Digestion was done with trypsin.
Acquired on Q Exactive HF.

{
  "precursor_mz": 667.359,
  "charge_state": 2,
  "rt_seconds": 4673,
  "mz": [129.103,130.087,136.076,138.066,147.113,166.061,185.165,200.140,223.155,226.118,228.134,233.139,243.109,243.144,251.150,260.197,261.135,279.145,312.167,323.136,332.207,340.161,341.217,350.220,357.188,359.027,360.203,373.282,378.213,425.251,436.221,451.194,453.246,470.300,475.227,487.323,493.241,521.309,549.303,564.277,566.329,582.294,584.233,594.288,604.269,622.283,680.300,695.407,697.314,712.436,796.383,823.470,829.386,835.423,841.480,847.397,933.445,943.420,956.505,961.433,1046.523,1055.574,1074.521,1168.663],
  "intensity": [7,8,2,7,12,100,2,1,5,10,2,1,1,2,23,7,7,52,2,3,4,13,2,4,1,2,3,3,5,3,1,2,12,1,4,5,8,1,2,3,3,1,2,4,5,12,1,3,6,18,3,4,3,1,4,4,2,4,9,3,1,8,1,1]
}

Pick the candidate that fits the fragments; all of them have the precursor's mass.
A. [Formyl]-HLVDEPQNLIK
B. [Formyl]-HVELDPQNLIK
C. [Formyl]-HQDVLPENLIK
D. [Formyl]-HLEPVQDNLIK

A. Matches among the b and y ions: 17 for A, 11 for B, 9 for C and 11 for D.

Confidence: 85%
Peak annotations: 129.103 = y1-H2O, 130.087 = y1-NH3, 138.066 = a1, 147.113 = y1, 166.061 = b1, 200.140 = internal NL-CO, 226.118 = internal PQ, 228.134 = internal NL, 243.109 = internal QN, 251.150 = a2, 260.197 = y2, 261.135 = b2-H2O, 279.145 = b2, 340.161 = internal PQN, 341.217 = internal NLI, 350.220 = a3, 360.203 = b3-H2O, 373.282 = y3, 378.213 = b3, 453.246 = internal PQNL, 470.300 = y4-NH3, 475.227 = b4-H2O, 487.323 = y4, 493.241 = b4, 566.329 = internal PQNLI, 594.288 = a5, 604.269 = b5-H2O, 622.283 = b5, 695.407 = y6-NH3, 712.436 = y6, 823.470 = y7-H2O, 829.386 = b7-H2O, 841.480 = y7, 847.397 = b7, 933.445 = a8, 943.420 = b8-H2O, 956.505 = y8, 961.433 = b8, 1046.523 = a9, 1055.574 = y9, 1074.521 = b9, 1168.663 = y10